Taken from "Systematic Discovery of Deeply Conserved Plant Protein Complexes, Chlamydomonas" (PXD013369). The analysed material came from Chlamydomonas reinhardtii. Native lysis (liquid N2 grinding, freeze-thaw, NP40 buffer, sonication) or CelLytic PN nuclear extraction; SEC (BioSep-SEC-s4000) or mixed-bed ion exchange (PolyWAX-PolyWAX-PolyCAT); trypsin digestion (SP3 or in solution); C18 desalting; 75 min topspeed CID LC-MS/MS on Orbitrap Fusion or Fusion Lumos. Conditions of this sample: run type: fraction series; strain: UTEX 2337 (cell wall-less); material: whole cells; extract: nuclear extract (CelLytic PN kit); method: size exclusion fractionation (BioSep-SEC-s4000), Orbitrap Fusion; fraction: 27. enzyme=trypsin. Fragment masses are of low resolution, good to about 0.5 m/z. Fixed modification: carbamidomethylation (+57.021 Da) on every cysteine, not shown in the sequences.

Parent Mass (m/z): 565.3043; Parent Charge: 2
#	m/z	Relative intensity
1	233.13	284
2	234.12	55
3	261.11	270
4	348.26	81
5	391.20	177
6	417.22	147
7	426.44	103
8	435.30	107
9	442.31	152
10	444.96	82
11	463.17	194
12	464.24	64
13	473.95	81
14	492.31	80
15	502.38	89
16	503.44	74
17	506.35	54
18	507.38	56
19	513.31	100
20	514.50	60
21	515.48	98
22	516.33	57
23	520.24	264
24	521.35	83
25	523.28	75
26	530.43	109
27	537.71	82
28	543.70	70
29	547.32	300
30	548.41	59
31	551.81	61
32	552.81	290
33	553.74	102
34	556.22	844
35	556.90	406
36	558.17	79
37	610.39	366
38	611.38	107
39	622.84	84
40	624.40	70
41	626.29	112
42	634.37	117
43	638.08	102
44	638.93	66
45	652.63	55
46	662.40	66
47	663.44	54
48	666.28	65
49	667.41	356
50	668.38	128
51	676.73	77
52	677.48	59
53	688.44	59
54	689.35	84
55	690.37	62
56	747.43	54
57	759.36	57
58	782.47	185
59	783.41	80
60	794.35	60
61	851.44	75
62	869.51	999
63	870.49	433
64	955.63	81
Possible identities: {"FLSDGPPAAVR": "high, 98%"}
Precursor error: +1.1 ppm
Share of listed intensity explained: 54%
Bond coverage: 6 of 10
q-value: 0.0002
Precursor neutral mass: 1128.594 Da
Order not shown by the fragments: F1-L2, P7-V10
Annotation: 869.51 y9, 556.22 prec-H2O^2+, 870.49 y9 isotope, 610.39 y6, 667.41 y7, 233.13 a2, 261.11 b2, 520.24 b5, 463.17 b4, 782.47 y8, 668.38 y7 isotope, 611.38 y6 isotope, 435.30 y9^2+ or a4, 513.31 y5, 521.35 b5 isotope, 348.26 b3, 955.63 b10, 783.41 y8 isotope, 851.44 y9-H2O, 464.24 b4 isotope